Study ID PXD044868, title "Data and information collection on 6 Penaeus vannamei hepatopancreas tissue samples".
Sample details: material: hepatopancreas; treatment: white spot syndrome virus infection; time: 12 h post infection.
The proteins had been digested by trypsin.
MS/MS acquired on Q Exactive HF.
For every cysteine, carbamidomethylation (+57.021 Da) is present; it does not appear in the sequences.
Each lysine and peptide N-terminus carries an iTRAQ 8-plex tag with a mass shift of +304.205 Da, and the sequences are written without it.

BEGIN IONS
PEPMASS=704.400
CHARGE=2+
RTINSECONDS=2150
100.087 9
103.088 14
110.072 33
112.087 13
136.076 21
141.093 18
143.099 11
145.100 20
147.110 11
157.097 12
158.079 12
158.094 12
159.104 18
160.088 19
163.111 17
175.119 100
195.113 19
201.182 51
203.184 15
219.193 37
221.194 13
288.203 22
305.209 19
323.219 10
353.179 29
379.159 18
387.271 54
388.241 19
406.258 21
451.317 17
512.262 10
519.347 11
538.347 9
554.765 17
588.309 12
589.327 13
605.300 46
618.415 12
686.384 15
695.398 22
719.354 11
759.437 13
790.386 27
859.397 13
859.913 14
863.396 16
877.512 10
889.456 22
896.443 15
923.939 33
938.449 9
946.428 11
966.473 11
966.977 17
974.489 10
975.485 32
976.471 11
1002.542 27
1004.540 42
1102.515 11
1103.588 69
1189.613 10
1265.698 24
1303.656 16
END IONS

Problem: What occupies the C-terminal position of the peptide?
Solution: Residue: arginine (R).

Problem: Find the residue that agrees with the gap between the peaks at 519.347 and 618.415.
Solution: The residue matching the gap of 99.068 is valine (V), residue mass 99.068.

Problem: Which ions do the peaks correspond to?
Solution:
y1 +R: 175.12
y5: 588.31
y6 +M: 719.35
y7 +A: 790.39
y8 +V: 889.46
y9 +L: 1002.54
b1 +T: 406.26
b2 +L: 519.35
b3 +V: 618.42
b6 +AMG: 877.51
y1-NH3: 158.09
prec-H2O^2: 695.40
imm R-NH3: 112.09

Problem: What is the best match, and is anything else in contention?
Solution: TLVAMGVQER
Certainty: 0.99

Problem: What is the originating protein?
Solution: Ectonucleoside triphosphate diphosphohydrolase 5 (C7M84_002831, A0A3R7MBT3), residues 88 to 97.

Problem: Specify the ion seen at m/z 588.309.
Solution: The peak at m/z 588.309 is the ion y5, which here means the last 5 residues (GVQER), charge 1+.